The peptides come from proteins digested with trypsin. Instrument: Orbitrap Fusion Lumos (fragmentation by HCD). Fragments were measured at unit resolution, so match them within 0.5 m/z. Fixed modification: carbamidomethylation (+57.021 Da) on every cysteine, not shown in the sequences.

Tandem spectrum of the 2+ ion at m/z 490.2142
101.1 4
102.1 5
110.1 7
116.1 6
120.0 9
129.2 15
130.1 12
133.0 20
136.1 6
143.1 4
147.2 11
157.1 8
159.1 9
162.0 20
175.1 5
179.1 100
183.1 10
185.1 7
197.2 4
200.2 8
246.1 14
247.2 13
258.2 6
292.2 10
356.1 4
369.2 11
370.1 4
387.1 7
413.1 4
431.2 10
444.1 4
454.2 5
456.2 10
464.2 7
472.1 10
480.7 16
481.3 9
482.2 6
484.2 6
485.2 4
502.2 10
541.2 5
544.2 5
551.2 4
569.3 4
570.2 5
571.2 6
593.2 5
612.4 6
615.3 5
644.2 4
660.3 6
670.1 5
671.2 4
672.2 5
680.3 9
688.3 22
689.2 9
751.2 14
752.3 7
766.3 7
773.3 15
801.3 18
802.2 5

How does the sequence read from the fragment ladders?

From precursor m/z 490.2142 and charge 2+, the neutral mass comes to 978.414 Da.

With water plus a proton (19.018) as the starting point, the y ladder from the C-terminus reads:
y1 179.1: +160.1 = C(+57.02)
y2 292.2: +113.1 = L/I
y4 593.2: +301.0 = a gap that could be D + W
Last y ion to MH+: 386.2 = a stretch that the mass alone does not identify

b ladder (N-terminus first), start = proton (1.007):
b2 258.2: +257.2 = a gap that could be A + W, or C(+57.02) + P, or E + K/Q, or R + T
b3 387.1: +128.9 = E
b4 502.2: +115.1 = D
b5 688.3: +186.1 = W
b6 801.3: +113.0 = L/I
Difference between MH+ less water and the last b ion: 160.1 = C(+57.02)

Combined: {257.2}EDWLC. These steps give only the mass of each gap. L is written for L/I.

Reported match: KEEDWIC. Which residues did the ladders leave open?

Gap 257.2 -> KE (257.138)
Its calculated mass is 978.412 Da, and the precursor gives 978.414.

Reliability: 98%
Fragment ions: y(1) at 179.1; y(2) at 292.2; y(4) at 593.2; b(2) at 258.2; b(3) at 387.1; b(4) at 502.2; b(5) at 688.3; b(6) at 801.3; y(1)-17 at 162.0; b(3)-18 at 369.2; b(4)-18 at 484.2; a(1) at 101.1; a(5) at 660.3; prec-18^2+ at 481.3; immonium W at 159.1; b(5) iso1 at 689.2; b(6) iso1 at 802.2